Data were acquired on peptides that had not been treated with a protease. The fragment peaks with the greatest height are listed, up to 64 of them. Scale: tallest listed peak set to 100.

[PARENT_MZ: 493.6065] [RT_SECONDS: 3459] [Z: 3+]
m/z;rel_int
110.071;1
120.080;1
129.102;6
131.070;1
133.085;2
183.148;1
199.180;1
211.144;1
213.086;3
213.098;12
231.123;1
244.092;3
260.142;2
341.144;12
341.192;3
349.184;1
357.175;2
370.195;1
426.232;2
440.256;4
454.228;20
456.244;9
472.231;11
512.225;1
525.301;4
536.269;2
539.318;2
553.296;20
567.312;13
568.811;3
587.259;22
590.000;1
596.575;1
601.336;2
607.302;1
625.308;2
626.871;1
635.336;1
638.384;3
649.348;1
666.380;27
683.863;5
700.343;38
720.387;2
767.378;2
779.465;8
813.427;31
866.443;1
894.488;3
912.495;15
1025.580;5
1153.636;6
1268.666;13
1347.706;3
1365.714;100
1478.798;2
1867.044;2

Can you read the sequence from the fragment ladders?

Precursor at m/z 493.6065 and 3+, hence neutral mass 1477.798 Da.

y ladder from the C-terminus, baseline water + proton = 19.018:
y2 213.098: +194.080 = maybe G + H; order not shown
y3 341.192: +128.094 = K
y4 472.231: +131.039 = M
y5 587.259: +115.028 = D
y6 700.343: +113.084 = L/I
y7 813.427: +113.084 = L/I
y8 912.495: +99.068 = V
y9 1025.580: +113.085 = L/I
y10 1153.636: +128.056 = Q
y11 1268.666: +115.030 = D
y12 1365.714: +97.048 = P
MH+ minus the last y ion: 113.09 = L/I

b ladder as read from the N-terminus, with a proton (1.007) as the base:
b2 211.144: +210.137 = maybe L/I + P; order not shown
b4 454.228: +243.084 = maybe D + Q, or E + N, or G + W; order not shown
b5 567.312: +113.084 = L/I
b6 666.380: +99.068 = V
b7 779.465: +113.085 = L/I

Putting the steps together: LPDQLVLLDMK(194.080 Da). This is not a full sequence. L stands for leucine or isoleucine, which have the same mass.

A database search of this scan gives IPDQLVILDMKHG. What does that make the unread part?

Gap 194.080 -> HG (194.080)
The peptide's calculated mass is 1477.796 Da.

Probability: 99%
Explained peaks: 110.07 is imm(H) | 183.15 is a2 | 211.14 is b2 | 213.09 is int. PD | 213.10 is y2 | 244.09 is int. DQ | 260.14 is int. MK | 341.14 is int. PDQ | 341.19 is y3 | 357.18 is int. DQL | 426.23 is a4 | 454.23 is b4 | 456.24 is int. DQLV | 472.23 is y4 | 512.23 is int. DMKH | 539.32 is a5 | 553.30 is int. PDQLV | 567.31 is b5 | 568.81 is y10-NH3^2 | 587.26 is y5 | 638.38 is a6 | 649.35 is b6-NH3 | 666.38 is b6 | 700.34 is y6 | 779.47 is b7 | 813.43 is y7 | 894.49 is y8-H2O | 912.50 is y8 | 1025.58 is y9 | 1153.64 is y10 | 1268.67 is y11 | 1347.71 is y12-H2O | 1365.71 is y12 | 1478.80 is prec